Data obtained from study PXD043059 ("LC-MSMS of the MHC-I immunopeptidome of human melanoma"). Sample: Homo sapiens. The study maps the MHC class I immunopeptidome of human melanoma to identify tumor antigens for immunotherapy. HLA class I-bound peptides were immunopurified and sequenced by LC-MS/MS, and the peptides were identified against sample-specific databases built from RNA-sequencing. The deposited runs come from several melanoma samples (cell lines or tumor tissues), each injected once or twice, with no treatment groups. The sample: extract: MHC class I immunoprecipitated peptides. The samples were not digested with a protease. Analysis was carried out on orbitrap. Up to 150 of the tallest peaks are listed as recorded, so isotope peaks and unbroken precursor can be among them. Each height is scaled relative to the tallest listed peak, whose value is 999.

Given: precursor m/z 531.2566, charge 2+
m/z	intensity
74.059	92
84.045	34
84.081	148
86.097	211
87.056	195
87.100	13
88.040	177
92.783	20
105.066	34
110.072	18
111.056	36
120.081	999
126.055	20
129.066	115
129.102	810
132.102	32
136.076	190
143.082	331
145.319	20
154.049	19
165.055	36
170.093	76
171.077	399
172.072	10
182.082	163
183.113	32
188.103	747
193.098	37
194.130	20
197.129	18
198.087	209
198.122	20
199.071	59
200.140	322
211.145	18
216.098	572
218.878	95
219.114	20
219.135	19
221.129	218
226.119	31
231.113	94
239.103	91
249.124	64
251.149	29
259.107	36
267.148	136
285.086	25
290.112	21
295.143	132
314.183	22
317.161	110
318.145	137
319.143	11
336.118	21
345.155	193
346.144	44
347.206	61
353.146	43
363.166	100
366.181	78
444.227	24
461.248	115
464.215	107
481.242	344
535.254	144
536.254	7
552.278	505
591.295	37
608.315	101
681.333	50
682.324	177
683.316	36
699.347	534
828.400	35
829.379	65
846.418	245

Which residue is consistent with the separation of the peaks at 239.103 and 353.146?
Gap of 114.043 observed, consistent with residue mass 114.043 for asparagine (N).

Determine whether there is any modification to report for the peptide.
The answer is no.

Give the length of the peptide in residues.
It has 9 residues.

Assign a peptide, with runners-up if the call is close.
NTFFAKNGY 0.99

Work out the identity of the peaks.
74.059 immonium T, 84.081 immonium K-NH3, 87.056 a(1), 120.081 immonium F, 136.076 immonium Y, 172.072 int. NG, 182.082 y(1), 188.103 a(2), 198.087 b(2)-H2O, 199.071 b(2)-NH3, 200.140 int. AK, 216.098 b(2), 219.114 int. FA, 221.129 int. TF-CO, 231.113 int. TF-H2O, 239.103 y(2), 249.124 int. TF, 267.148 int. FF-CO, 295.143 int. FF, 314.183 int. AKN, 336.118 y(3)-NH3, 345.155 b(3)-H2O, 346.144 b(3)-NH3, 347.206 int. FAK, 353.146 y(3), 363.166 b(3), 366.181 int. FFA, 461.248 int. FAKN, 464.215 y(4)-NH3, 481.242 y(4), 535.254 y(5)-NH3, 536.254 y(5)-NH3 M+1, 552.278 y(5), 682.324 y(6)-NH3, 699.347 y(6), 846.418 y(7)